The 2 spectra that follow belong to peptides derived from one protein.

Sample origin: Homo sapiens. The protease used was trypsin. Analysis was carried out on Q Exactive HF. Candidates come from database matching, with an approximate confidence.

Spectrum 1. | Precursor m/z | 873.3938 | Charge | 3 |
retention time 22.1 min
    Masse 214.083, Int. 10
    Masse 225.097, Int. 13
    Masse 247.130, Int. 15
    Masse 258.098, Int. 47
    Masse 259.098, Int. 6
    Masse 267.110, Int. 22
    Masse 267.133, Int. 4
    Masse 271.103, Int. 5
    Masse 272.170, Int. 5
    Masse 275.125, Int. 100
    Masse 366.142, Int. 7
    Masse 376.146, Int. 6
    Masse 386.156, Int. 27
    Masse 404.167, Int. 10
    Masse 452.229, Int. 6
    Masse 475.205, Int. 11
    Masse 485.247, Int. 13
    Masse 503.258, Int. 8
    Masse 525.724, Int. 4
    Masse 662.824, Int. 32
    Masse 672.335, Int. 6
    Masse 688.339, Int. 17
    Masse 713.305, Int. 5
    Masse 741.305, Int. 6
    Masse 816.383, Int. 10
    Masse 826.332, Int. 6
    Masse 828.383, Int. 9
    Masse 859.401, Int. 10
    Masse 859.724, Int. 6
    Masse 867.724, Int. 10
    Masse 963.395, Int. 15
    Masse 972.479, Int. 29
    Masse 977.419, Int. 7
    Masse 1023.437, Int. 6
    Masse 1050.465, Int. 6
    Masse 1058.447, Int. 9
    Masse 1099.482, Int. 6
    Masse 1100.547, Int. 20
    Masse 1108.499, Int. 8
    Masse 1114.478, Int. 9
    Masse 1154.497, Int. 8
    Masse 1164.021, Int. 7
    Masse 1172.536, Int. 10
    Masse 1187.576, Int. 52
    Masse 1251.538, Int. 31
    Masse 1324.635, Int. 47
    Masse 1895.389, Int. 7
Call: HHEASSQADSSR(+0.98)HSQVGQGQSSGPR
Confidence: very likely
Marked peaks: 275.125 -> b2+, 1187.576 -> y12+, 1324.635 -> y13+, 662.824 -> y13++, 972.479 -> y10+, 386.156 -> b3-H2O+, 267.110 -> internal HE, 1100.547 -> y11+, 688.339 -> y7+, 963.395 -> b9+, 247.130 -> a2+, 485.247 -> y5-H2O+, 225.097 -> internal HS, 475.205 -> b4+, 1172.536 -> y23++, 404.167 -> b3+, 816.383 -> y8+, 867.724 -> precursor-NH3+++, 1058.447 -> b20++, 828.383 -> y16++, 503.258 -> y5+, 1164.021 -> y23-NH3++, 1099.482 -> y22-NH3++, 452.229 -> internal HSQV, 272.170 -> y2+, 525.724 -> b10++

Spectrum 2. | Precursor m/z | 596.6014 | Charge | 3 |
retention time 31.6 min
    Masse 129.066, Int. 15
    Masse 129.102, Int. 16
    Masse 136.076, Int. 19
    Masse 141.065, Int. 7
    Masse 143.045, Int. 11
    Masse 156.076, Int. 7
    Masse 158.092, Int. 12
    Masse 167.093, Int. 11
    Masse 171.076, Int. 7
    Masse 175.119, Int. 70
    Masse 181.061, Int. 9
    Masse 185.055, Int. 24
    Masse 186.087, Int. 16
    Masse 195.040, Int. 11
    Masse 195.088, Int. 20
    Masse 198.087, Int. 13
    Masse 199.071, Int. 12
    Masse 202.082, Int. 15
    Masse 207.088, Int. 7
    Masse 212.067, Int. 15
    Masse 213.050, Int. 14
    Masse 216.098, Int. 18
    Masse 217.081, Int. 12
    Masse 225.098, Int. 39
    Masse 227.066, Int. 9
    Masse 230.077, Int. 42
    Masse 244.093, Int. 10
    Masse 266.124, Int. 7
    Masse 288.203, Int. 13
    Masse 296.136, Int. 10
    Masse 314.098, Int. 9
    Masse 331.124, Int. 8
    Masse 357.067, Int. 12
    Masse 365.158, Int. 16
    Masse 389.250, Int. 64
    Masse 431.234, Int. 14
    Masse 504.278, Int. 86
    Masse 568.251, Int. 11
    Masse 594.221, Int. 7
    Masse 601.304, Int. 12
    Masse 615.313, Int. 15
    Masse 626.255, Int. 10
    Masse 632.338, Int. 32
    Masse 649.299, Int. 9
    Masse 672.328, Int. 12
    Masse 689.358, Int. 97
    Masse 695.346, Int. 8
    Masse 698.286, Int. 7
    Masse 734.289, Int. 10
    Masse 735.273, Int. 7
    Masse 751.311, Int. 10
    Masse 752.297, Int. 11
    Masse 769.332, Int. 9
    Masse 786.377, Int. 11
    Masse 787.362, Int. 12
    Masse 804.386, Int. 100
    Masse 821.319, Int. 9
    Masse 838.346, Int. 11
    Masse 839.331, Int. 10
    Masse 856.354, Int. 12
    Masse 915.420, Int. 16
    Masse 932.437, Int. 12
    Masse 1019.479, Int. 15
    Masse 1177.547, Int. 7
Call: DNSR(+0.98)HSASQDGQDTIR
Confidence: very likely
Marked peaks: 804.386 -> y7+, 689.358 -> y6+, 504.278 -> y4+, 175.119 -> y1+, 389.250 -> y3+, 230.077 -> b2+, 225.098 -> internal HS, 632.338 -> y5+, 216.098 -> internal SQ, 915.420 -> y8-NH3+, 186.087 -> internal GQ, 1019.479 -> y9+, 615.313 -> y5-NH3+, 212.067 -> b2-H2O+, 202.082 -> a2+, 213.050 -> b2-NH3+, 198.087 -> internal SQ-H2O, 288.203 -> y2+, 787.362 -> y7-NH3+, 932.437 -> y8+, 856.354 -> b8+, 217.081 -> internal DT, 199.071 -> internal DT-H2O, 158.092 -> y1-NH3+, 672.328 -> y6-NH3+, 786.377 -> y7-H2O+, 838.346 -> b8-H2O+, 752.297 -> b7-NH3+, 244.093 -> internal QD, 296.136 -> internal HSA, 751.311 -> b7-H2O+, 839.331 -> b8-NH3+, 649.299 -> y12-NH3++, 331.124 -> internal SQD, 207.088 -> internal HS-H2O, 698.286 -> b6+, 594.221 -> b5-NH3+, 1177.547 -> y11+

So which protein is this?
Filaggrin (FLG, P20930).